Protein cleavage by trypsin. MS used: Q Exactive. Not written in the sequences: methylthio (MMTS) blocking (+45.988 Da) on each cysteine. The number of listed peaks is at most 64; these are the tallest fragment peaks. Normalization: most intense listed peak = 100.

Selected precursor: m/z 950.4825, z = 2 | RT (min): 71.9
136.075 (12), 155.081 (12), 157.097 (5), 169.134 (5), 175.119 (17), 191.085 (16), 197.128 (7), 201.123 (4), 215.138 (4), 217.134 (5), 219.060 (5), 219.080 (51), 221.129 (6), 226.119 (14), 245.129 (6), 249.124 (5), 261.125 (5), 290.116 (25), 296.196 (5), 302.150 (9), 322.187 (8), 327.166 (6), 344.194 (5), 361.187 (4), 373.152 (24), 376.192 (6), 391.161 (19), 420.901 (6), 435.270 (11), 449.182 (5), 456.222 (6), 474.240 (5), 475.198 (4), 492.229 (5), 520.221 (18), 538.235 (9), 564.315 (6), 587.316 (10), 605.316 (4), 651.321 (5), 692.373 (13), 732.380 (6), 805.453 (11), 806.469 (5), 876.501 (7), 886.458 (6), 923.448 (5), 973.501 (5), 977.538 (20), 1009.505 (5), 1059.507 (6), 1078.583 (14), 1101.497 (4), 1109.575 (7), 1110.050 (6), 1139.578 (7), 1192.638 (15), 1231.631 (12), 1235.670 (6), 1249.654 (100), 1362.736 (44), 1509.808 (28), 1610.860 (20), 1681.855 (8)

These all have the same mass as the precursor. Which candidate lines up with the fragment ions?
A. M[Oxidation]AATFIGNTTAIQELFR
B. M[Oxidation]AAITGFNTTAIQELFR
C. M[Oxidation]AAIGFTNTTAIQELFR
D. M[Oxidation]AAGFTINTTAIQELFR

A
Matched b and y ions by option: 19 for A, 13 for B, 13 for C and 13 for D.

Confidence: 99%
Fragment annotation: {"175.119": "y1", "322.187": "y2", "435.270": "y3", "564.315": "y4", "692.373": "y5", "805.453": "y6", "876.501": "y7", "977.538": "y8", "1078.583": "y9", "1192.638": "y10", "1249.654": "y11", "1362.736": "y12", "1509.808": "y13", "1610.860": "y14", "219.080": "b2", "290.116": "b3", "391.161": "b4", "538.235": "b5", "651.321": "b6", "1231.631": "y11-H2O", "155.081": "b2-CH4SO", "226.119": "b3-CH4SO", "327.166": "b4-CH4SO", "373.152": "b4-H2O", "520.221": "b5-H2O", "587.316": "b6-CH4SO", "191.085": "a2", "221.129": "int. TF-CO", "249.124": "int. TF"}